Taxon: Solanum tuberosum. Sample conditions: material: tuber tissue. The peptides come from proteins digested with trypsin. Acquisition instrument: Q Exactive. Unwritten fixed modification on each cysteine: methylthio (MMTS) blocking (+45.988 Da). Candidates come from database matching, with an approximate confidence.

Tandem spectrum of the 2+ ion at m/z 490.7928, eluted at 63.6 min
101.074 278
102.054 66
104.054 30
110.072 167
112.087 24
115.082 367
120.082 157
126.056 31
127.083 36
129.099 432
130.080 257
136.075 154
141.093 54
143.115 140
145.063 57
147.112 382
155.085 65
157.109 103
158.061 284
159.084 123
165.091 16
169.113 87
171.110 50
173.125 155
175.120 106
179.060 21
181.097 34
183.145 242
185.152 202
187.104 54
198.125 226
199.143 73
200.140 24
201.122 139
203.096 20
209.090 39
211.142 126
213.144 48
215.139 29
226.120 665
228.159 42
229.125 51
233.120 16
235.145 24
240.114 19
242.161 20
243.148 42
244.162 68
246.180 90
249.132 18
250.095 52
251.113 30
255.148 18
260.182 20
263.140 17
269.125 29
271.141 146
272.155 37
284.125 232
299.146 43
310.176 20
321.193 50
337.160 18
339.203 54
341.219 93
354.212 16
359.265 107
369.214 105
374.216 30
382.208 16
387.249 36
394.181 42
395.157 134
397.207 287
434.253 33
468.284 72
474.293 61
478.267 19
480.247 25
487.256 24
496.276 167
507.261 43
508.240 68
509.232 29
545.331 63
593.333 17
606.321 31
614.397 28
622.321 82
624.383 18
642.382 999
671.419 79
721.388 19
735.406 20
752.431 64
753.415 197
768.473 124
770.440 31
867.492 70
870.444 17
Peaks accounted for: 642.382 (y6+) | 147.112 (y1+) | 397.207 (int(PADL)) | 284.125 (int(PAD)) | 753.415 (y7-NH3+) | 496.276 (int(PADLV)) | 211.142 (b2+) | 359.265 (y3+) | 246.180 (y2+) | 622.321 (b6+) | 867.492 (y8+) | 752.431 (y7-H2O+) | 545.331 (y5+) | 474.293 (y4+) | 339.203 (b3+) | 321.193 (b3-H2O+) | 434.253 (y8++) | 770.440 (y7+) | 509.232 (int(PQPAD)) | 735.406 (b7+)
Sequence: LPQPADLVK
Posterior probability: 0.99
Calculated monoisotopic mass: 979.5702 Da; Precursor error: +0.8 ppm; Cleavages seen: 8 of 8; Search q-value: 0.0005; Measured neutral mass: 979.571 Da